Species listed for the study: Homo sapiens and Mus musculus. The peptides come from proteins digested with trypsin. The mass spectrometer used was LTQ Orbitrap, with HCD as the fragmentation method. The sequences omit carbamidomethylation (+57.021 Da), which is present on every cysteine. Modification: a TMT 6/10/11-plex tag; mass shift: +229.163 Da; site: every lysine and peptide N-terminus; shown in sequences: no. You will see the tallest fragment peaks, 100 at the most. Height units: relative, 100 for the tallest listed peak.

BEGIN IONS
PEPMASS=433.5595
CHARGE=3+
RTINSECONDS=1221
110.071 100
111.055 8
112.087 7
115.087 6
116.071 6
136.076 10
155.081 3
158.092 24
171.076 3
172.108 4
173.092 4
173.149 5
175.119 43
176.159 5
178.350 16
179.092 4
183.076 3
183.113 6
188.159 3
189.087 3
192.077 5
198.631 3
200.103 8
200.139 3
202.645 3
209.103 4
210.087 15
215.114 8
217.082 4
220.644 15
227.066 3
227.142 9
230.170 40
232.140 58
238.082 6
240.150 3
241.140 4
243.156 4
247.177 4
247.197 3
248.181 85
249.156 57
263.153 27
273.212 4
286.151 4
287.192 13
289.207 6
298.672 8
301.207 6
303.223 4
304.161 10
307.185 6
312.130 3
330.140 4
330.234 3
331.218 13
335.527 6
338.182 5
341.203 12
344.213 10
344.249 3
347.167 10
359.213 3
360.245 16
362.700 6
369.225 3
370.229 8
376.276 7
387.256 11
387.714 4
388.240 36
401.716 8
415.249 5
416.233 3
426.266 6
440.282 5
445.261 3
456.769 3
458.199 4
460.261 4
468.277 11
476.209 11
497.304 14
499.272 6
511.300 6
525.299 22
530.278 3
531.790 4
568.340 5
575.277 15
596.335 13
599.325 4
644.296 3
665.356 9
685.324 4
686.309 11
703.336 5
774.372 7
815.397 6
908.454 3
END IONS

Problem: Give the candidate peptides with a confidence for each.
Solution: {"GTHAQVEDGR": "99%"}

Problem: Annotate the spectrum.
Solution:
imm(H) 110.071
imm(R-NH3) 112.087
y1-NH3+ 158.092
internal AQ-CO 172.108
y1+ 175.119
internal AQ 200.103
internal HA 209.103
y2-NH3+ 215.114
cleaved tag 230.170
y2+ 232.140
b3++ 263.153
b1+ 287.192
b4++ 298.672
y3-NH3+ 330.140
y3+ 347.167
a2+ 360.245
b5++ 362.700
b2-H2O+ 370.229
b2+ 388.240
y4-H2O+ 458.199
y4+ 476.209
a3+ 497.304
b3+ 525.299
a4+ 568.340
y5+ 575.277
b4+ 596.335
y6-H2O+ 685.324
y6-NH3+ 686.309
y6+ 703.336
y7+ 774.372